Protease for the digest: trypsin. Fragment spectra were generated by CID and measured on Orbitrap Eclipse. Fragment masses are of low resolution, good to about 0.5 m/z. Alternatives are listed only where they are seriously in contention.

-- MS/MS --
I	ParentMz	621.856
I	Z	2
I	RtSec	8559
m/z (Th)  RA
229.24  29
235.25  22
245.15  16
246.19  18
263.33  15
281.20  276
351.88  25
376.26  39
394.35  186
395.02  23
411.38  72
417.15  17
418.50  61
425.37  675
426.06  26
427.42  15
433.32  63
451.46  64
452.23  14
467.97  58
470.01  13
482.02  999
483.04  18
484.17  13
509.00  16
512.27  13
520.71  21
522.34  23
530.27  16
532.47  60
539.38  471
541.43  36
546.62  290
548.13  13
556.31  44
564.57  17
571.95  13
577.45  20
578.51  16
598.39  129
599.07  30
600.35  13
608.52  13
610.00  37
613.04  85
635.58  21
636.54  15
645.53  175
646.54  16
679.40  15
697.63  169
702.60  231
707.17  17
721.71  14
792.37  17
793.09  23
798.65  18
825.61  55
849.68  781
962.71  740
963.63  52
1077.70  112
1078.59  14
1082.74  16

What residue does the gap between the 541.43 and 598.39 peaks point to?
With a residue mass of 57.02, glycine (G) matches the gap of 56.96.

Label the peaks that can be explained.
281.20  y2
376.26  y3-H2O
394.35  y3
418.50  b1
541.43  y4
546.62  b2
598.39  y5
613.04  precursor-H2O++
645.53  b3
646.54  b3 iso1
697.63  y6
702.60  b4
825.61  y7
849.68  b5
962.71  b6
963.63  b6 iso1
1077.70  b7
1078.59  b7 iso1

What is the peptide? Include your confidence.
{"[+304.2071]-LQVGFIDF": "99%"}

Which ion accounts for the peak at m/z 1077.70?
m/z 1077.70 represents b7, namely the first 7 residues (LQVGFID), charge 1+.